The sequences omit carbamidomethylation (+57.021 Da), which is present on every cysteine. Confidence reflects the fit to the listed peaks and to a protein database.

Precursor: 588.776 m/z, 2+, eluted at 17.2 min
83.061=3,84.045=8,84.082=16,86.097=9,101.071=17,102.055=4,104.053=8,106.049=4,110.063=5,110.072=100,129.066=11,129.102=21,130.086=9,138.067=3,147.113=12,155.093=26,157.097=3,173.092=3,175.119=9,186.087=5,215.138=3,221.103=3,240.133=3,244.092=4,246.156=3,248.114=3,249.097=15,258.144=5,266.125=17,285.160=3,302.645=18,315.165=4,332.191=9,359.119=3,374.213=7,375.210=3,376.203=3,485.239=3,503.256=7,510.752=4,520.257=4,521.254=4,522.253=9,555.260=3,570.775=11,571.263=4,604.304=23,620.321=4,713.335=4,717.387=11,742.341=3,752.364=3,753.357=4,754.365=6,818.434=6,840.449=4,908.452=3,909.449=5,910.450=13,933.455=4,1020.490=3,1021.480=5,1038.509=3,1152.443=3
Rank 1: GADDTLTEAQR [0.99]
PTMs: none | Chemical formula: C46H77N15O21 | Theoretical neutral mass: 1175.5418 Da | Explained intensity: 23% | Backbone bonds with an ion: 8 of 10 | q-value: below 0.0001 | Observed mass: 1175.537 Da | Order taken from the database: G1-A2, A9-Q10
Identified fragments:
- 84.045: imm E-H2O
- 86.097: imm L/I
- 101.071: a2
- 102.055: imm E
- 129.066: b2
- 175.119: y1
- 244.092: b3
- 359.119: b4
- 374.213: y3
- 503.256: y4
- 604.304: y5
- 717.387: y6
- 818.434: y7
- 933.455: y8

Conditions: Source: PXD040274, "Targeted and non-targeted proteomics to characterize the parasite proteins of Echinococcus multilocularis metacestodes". Source organism: Echinococcus multilocularis. Experimental condition: material: metacestode vesicle tissue; method: nanoLC C18, Q Exactive, data-dependent label-free. Digestion: trypsin. The technique used to fragment the peptides was HCD.